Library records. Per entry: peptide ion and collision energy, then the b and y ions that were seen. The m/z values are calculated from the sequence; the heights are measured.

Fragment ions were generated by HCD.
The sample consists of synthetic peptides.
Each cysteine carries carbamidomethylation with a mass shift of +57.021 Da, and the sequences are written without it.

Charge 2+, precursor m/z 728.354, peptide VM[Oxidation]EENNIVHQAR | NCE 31
175.119(17.1) y1
246.156(24.3) y2
247.111(24.7) b2
374.215(59.4) y3
376.154(22.0) b3
505.196(5.7) b4
511.274(100.0) y4
605.302(25.6) y10(2+)
605.780(8.3) b10(2+)
610.342(95.5) y5
678.820(35.0) y11(2+)
723.426(26.8) y6
837.469(34.8) y7
846.366(5.6) b7
951.512(49.0) y8
1080.554(37.4) y9
1082.494(4.8) b9
1209.597(87.8) y10

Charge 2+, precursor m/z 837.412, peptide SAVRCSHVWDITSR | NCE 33
159.076(5.6) b2
175.119(27.5) y1
258.145(6.1) b3
262.151(7.0) y2
363.199(9.6) y3
399.687(8.4) b7(2+)
414.246(12.6) b4
449.222(9.0) b8(2+)
476.283(100.0) y4
542.261(3.3) b9(2+)
574.277(7.2) b5
591.310(6.7) y5
599.775(45.4) b10(2+)
656.317(10.2) b11(2+)
661.309(4.6) b6
708.844(4.8) y11(2+)
750.357(6.9) b13(2+)
758.378(3.0) y12(2+)
777.389(16.8) y6
798.368(9.9) b7
876.457(10.6) y7
897.436(13.7) b8
1013.516(11.9) y8
1083.515(6.8) b9
1100.548(15.7) y9
1198.542(80.1) b10
1260.579(17.3) y10
1311.626(5.1) b11
1499.706(5.9) b13

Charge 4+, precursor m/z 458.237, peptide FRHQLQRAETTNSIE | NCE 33
148.060(94.6) y1
221.121(1.6) b3(2+)
261.145(3.8) y2
285.151(7.7) b4(2+)
322.851(1.9) b7(3+)
341.693(4.1) b5(2+)
346.530(1.2) b8(3+)
389.544(6.5) b9(3+)
405.722(1.9) b6(2+)
423.227(10.1) b10(3+)
441.236(10.6) b3
456.909(2.3) b11(3+)
483.773(7.6) b7(2+)
494.924(6.1) b12(3+)
519.291(3.2) b8(2+)
523.934(4.6) b13(3+)
569.294(7.0) b4
583.812(29.9) b9(2+)
634.336(25.9) b10(2+)
682.378(2.4) b5
684.860(45.6) b11(2+)
741.882(100.0) b12(2+)
785.398(10.2) b13(2+)
810.437(1.7) b6

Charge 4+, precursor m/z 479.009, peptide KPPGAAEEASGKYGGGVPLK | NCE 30
147.113(36.5) y1
179.128(6.3) y3(2+)
226.155(15.2) b2
260.197(11.2) y2
326.177(15.5) b7(2+)
357.250(83.8) y3
390.698(6.0) b8(2+)
451.266(43.4) b5
459.774(10.3) y9(2+)
488.285(36.2) y10(2+)
522.303(52.0) b6
531.801(100.0) y11(2+)
567.319(75.3) y12(2+)
570.361(8.3) y6
627.382(29.0) y7
631.841(47.2) y13(2+)
651.346(51.3) b7
696.362(9.0) y14(2+)
780.389(29.0) b8
790.446(52.9) y8

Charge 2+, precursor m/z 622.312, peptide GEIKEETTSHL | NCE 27
187.071(13.5) b2
269.161(24.4) y2
300.155(11.6) b3
356.193(10.2) y3
457.241(8.4) y4
472.738(48.2) y8(2+)
529.280(100.0) y9(2+)
556.765(71.2) b10(2+)
558.288(17.2) y5
686.336(9.5) b6
687.331(24.1) y6
787.383(5.3) b7
816.373(61.1) y7
944.468(35.6) y8
975.463(15.9) b9
1057.552(4.0) y9